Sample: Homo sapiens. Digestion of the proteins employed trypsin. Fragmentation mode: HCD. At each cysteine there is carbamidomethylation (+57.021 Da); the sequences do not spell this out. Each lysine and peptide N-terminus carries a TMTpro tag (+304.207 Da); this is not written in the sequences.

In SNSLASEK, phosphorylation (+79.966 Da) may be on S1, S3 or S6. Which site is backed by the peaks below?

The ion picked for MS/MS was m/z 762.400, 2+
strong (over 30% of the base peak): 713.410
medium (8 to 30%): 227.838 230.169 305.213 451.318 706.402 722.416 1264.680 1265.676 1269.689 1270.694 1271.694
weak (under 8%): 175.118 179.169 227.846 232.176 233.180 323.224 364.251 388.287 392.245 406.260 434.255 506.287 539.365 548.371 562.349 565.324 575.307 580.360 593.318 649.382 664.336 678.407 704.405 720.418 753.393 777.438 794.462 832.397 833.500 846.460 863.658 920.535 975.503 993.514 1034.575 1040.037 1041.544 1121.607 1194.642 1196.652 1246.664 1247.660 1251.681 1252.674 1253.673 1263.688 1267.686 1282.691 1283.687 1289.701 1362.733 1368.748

The residue carrying it is S6: SNSLAS(+79.97)EK. Localization to S6 is in line with b3+ at 593.318, b4+ at 706.402 and b5+ at 777.438; localization to S3 is not. Putting the modification on S6 matches b3+ at 593.318, b4+ at 706.402 and b5+ at 777.438; putting it on S1 does not.

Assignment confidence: 99%
Matched peaks: 305.213 (intact tag), 364.251 (a1+), 392.245 (b1+), 451.318 (y1+), 506.287 (b2+), 562.349 (y2-H2O+), 565.324 (a3+), 575.307 (b3-H2O+), 580.360 (y2+), 593.318 (b3+), 649.382 (y3-H3PO4+), 678.407 (a4+), 706.402 (b4+), 713.410 (parent-H3PO4++), 720.418 (y4-H3PO4+), 753.393 (parent-H2O++), 777.438 (b5+), 833.500 (y5-H3PO4+), 846.460 (b6-H3PO4+), 920.535 (y6-H3PO4+), 975.503 (b7-H3PO4+), 1034.575 (y7-H3PO4+)